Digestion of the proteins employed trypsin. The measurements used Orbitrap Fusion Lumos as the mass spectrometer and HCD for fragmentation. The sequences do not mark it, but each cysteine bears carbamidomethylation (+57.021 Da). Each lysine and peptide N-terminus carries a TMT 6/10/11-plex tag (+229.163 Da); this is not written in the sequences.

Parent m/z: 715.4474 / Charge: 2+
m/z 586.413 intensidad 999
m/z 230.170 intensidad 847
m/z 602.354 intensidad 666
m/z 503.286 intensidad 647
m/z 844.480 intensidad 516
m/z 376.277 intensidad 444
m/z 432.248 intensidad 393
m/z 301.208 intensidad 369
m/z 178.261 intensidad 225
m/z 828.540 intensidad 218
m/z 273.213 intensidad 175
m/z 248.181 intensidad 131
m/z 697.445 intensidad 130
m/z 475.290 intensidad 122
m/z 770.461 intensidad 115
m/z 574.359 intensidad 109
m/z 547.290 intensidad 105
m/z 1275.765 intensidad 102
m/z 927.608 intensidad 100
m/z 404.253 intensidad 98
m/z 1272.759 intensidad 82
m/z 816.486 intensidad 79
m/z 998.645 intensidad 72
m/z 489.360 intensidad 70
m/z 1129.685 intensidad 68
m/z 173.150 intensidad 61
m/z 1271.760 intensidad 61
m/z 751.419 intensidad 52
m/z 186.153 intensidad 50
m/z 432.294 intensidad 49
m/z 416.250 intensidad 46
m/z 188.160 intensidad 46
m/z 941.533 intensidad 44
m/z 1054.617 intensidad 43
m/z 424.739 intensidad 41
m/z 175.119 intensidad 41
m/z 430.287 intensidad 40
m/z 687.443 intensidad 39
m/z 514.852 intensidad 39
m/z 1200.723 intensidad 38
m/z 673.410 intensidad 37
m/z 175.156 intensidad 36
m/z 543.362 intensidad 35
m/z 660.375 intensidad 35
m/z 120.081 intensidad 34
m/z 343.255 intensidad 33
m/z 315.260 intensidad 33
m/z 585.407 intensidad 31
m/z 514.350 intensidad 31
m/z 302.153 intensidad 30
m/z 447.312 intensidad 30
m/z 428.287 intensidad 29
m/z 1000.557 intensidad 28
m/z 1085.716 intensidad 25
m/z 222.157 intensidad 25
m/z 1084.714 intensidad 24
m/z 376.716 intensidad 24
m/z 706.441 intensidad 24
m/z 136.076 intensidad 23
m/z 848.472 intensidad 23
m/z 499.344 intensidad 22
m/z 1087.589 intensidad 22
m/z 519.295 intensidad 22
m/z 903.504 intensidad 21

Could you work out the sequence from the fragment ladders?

Given a precursor m/z of 715.4474 and a charge of 2+, the neutral mass equals 1428.880 Da.

y ions in order from the C-terminus, measured from water plus a proton (19.018):
y1 376.277: +357.259 = K(+229.16)
y2 489.360: +113.083 = L/I
y3 586.413: +97.053 = P
y5 828.540: +242.127 = a gap (could be E + L/I, in either order)
y6 927.608: +99.068 = V
y7 998.645: +71.037 = A
y8 1129.685: +131.040 = M
Intact peptide (MH+) less the final y ion: 300.20 = A with the terminal +229.16

b ladder, starting at 1.007 for a proton, read from the N-terminus:
b1 301.208: +300.201 = A with the terminal +229.16
b2 432.248: +131.040 = M
b3 503.286: +71.038 = A
b4 602.354: +99.068 = V
b6 844.480: +242.126 = a gap (could be E + L/I, in either order)
b7 941.533: +97.053 = P
b8 1054.617: +113.084 = L/I
How far from the last b ion to MH+ minus water? 357.26 = K(+229.16)

Partial sequence: AMAV(242.126 Da)PLK. Mass does not tell L from I, so L stands for either.

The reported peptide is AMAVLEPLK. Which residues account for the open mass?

LE accounts for the 242.126 gap (calc. 242.127).
The peptide's calculated mass is 1428.878 Da.

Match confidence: high
Assigned peaks: 230.170: intact tag; 273.213: a1; 301.208: b1; 302.153: int(MAV); 376.277: y1; 404.253: a2; 432.248: b2; 475.290: a3; 489.360: y2; 503.286: b3; 574.359: a4; 586.413: y3; 602.354: b4; 697.445: y4-18; 706.441: precursor-18^2; 816.486: a6; 828.540: y5; 844.480: b6; 927.608: y6; 941.533: b7; 998.645: y7; 1054.617: b8; 1129.685: y8